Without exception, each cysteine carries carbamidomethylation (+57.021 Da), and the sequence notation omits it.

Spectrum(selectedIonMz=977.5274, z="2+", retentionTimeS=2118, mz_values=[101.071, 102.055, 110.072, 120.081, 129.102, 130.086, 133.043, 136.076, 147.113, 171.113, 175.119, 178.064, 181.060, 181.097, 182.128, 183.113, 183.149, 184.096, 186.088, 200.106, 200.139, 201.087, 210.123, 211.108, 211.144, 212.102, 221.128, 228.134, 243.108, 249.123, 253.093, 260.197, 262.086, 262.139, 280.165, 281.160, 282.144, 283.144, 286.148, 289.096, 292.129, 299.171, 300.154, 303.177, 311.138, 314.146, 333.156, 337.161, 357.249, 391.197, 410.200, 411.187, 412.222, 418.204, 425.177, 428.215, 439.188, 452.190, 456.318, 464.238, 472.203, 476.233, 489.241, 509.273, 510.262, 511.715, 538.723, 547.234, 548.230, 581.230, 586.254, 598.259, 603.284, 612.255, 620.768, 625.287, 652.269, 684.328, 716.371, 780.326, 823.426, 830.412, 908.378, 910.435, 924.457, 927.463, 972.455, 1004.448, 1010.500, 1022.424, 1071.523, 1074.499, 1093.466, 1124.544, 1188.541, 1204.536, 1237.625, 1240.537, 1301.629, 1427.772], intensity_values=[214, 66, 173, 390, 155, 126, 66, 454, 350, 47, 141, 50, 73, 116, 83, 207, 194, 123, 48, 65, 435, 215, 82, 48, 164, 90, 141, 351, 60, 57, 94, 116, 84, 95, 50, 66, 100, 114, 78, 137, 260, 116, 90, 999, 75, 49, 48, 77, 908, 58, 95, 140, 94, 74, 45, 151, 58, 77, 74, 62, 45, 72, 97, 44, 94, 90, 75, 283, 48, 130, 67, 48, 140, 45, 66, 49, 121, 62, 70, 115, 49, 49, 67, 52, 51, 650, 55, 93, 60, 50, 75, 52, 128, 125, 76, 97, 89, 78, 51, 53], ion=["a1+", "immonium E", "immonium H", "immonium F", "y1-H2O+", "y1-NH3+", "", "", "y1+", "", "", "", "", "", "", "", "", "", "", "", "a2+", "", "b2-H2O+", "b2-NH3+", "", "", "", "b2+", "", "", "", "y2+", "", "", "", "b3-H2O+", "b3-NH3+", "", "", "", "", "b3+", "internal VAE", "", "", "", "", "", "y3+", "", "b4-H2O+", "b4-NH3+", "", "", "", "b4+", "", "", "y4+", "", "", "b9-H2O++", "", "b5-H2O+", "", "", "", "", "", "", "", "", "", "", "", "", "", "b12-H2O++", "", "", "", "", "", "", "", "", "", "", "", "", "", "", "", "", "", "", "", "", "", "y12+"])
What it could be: {"QVAEVFTGHMGK(succ)LVPLK": 0.90}
Modified residues: succinylation on K12 | Molecular formula: C89H144N22O25S | Calculated monoisotopic mass: 1953.0394 Da | Matched intensity: 34% | Backbone bonds with an ion: 8 of 16 | Protein: ATP synthase F(1) complex catalytic subunit beta, mitochondrial (Atp5f1b, P56480) | Location: 469-485 | Taxon: Mus musculus | Specificity: one end was not made by the enzyme | Residues whose order the peaks leave open: Q1-V2, F6-L13

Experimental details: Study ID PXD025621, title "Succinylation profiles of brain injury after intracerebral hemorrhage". Origin (species): Mus musculus. Sample details: strain: C57BL/6; material: brain tissue; treatment: sham (saline injection); time: 3 days after surgery; extract: succinyllysine-enriched peptides. The protein sample was treated with trypsin for digestion. Fragmentation was carried out by HCD, with Q Exactive HF as the instrument.